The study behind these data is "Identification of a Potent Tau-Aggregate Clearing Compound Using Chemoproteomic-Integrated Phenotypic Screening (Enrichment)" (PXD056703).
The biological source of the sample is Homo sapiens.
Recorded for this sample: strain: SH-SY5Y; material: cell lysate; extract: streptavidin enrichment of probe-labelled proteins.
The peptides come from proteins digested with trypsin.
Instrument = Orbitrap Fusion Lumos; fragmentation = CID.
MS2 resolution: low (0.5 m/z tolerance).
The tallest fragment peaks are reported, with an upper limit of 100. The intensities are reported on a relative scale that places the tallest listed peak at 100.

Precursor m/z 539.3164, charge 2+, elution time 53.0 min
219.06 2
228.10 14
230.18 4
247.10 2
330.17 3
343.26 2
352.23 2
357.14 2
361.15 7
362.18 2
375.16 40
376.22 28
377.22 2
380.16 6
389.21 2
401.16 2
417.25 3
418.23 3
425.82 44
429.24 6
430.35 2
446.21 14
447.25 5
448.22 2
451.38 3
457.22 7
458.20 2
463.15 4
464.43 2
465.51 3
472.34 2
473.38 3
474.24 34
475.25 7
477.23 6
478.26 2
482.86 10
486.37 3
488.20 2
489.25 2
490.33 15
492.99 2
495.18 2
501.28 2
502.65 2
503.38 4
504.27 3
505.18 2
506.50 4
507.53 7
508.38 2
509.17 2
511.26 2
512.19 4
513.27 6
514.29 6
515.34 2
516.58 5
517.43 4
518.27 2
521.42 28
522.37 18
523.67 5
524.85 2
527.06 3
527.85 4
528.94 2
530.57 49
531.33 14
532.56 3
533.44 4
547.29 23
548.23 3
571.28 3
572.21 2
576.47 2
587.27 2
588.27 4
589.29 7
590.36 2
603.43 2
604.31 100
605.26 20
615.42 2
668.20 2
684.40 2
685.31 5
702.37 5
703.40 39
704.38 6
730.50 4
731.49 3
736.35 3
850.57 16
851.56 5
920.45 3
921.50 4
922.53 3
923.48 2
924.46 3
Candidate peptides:
  INFVGGNK(+229.16) | confident
Modified residues: a TMT 6/10/11-plex tag on K8
Elemental formula: C46[13C]4H81N12[15N]O13
Mass error: +0.1 ppm
Share of listed intensity explained: 64%
Bonds covered: 7 of 7
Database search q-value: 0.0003
From protein: Zinc finger RNA-binding protein (ZFR, Q96KR1)
Protein positions: 502-509
Organism: Homo sapiens
Annotation: 376.22 y_1 | 490.33 y_2 | 547.29 y_3 | 604.31 y_4 | 703.40 y_5 | 850.57 y_6 | 425.82 y_6++ | 482.86 y_7++ | 228.10 b_2 | 375.16 b_3 | 474.24 b_4 | 588.27 b_6 | 702.37 b_7 | 587.27 y_4-NH3 | 357.14 b_3-H2O | 457.22 b_4-NH3 | 513.27 b_5-H2O | 571.28 b_6-NH3 | 446.21 a_4 | 530.57 precursor-H2O++ | 377.22 y_1 isotope | 458.20 b_4-NH3 isotope | 475.25 b_4 isotope | 548.23 y_3 isotope | 605.26 y_4 isotope | 704.38 y_5 isotope | 851.56 y_6 isotope